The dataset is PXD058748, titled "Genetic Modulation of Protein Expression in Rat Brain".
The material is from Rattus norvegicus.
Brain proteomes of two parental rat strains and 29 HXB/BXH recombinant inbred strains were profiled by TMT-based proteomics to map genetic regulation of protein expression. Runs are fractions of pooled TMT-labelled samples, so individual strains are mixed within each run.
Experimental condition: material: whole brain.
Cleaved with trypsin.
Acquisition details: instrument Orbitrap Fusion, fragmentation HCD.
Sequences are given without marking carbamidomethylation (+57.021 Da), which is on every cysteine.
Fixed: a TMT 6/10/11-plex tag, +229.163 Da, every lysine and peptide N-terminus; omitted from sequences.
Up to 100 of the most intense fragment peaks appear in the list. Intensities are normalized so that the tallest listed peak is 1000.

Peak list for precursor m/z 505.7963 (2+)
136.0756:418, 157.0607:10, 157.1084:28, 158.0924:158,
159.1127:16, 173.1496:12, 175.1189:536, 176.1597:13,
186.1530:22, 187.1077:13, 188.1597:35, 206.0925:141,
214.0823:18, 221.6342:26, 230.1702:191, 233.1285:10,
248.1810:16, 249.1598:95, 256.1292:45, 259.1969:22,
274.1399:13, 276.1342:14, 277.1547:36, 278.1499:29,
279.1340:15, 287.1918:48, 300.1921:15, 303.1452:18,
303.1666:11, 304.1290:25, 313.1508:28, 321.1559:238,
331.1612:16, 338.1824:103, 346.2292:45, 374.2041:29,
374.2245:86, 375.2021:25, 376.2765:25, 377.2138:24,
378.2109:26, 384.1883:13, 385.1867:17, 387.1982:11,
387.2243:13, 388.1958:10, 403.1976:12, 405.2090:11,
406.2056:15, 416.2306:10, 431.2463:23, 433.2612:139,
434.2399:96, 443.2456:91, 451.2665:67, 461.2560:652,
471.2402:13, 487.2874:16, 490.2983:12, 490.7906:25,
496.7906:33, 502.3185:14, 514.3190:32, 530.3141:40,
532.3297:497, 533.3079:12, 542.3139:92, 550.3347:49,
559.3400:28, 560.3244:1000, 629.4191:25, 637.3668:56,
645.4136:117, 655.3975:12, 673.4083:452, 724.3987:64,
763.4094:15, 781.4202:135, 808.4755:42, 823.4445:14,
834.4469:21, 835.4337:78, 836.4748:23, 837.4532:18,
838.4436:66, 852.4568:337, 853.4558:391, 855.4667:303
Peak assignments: 175.1189 = y1 +R; 338.1824 = y2 +Y; 451.2665 = y3 +L; 550.3347 = y4 +V; 637.3668 = y5 +S; 724.3987 = y6 +S; 287.1918 = b1 +G; 374.2245 = b2 +S; 461.2560 = b3 +S; 560.3244 = b4 +V; 673.4083 = b5 +L; 836.4748 = b6 +Y; 157.1084 = y1-H2O; 158.0924 = y1-NH3; 321.1559 = y2-NH3; 434.2399 = y3-NH3; 533.3079 = y4-NH3; 443.2456 = b3-H2O; 542.3139 = b4-H2O; 655.3975 = b5-H2O; 259.1969 = a1; 346.2292 = a2; 433.2612 = a3; 532.3297 = a4; 645.4136 = a5; 808.4755 = a6; 496.7906 = p-H2O^2; 159.1127 = int. SV-CO; 187.1077 = int. SV; 249.1598 = int. LY-CO; 256.1292 = int. SSV-H2O; 274.1399 = int. SSV; 277.1547 = int. LY; 300.1921 = int. SVL; 387.2243 = int. SSVL; 136.0756 = imm(Y); 230.1702 = cleaved tag
Best hit: GSSVLYR
Confidence: 0.99
Formula: C42[13C]4H76N11[15N]O13 | Precursor mass error: +2.1 ppm | Bond coverage: 6 of 6 | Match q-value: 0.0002 | Taxon: Rattus norvegicus | Neutral mass: 1009.578 Da